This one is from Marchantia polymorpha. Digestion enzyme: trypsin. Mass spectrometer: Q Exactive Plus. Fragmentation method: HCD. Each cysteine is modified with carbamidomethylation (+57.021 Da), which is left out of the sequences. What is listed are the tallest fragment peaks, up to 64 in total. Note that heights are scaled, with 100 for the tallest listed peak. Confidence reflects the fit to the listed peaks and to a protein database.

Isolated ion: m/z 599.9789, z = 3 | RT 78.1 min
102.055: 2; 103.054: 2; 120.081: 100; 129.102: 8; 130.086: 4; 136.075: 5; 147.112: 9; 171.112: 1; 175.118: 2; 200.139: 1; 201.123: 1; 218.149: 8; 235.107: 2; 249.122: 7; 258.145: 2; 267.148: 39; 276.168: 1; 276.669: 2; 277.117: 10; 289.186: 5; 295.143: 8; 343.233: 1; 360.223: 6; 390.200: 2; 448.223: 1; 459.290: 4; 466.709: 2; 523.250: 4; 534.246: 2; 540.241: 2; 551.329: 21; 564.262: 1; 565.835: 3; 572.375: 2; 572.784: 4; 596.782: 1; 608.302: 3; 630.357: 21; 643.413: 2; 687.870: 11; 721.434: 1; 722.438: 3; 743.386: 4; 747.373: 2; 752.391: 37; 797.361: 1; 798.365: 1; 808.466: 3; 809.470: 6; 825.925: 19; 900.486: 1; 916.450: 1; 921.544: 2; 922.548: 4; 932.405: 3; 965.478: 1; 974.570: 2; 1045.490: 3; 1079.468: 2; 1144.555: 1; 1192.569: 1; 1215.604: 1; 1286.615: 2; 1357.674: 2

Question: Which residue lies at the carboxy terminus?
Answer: K = lysine.

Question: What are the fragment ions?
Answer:
147.112  y(1) +K
218.149  y(2) +A
289.186  y(3) +A
360.223  y(4) +A
459.290  y(5) +V
572.375  y(6) +I
643.413  y(7) +A
974.570  y(10) +PAY
565.835  y(11)^2 +R
630.357  y(12)^2 +E
687.870  y(13)^2 +D
752.391  y(14)^2 +E
825.925  y(15)^2 +F
295.143  b(2) +FF
129.102  y(1)-H2O
130.086  y(1)-NH3
200.139  y(2)-H2O
201.123  y(2)-NH3
743.386  y(14)-H2O^2
267.148  a(2)
171.112  int. VA
235.107  int. AY
249.122  int. FE-CO
277.117  int. FE
102.055  E immonium
120.081  F immonium
136.075  Y immonium

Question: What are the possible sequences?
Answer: FFEDERPAYAIVAAAK (prob. 99%)

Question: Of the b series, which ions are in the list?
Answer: b2.

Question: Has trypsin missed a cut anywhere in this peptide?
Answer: No missed sites.

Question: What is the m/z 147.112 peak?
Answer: The identity of the m/z 147.112 peak is y(1): the last residue (K), charge 1+.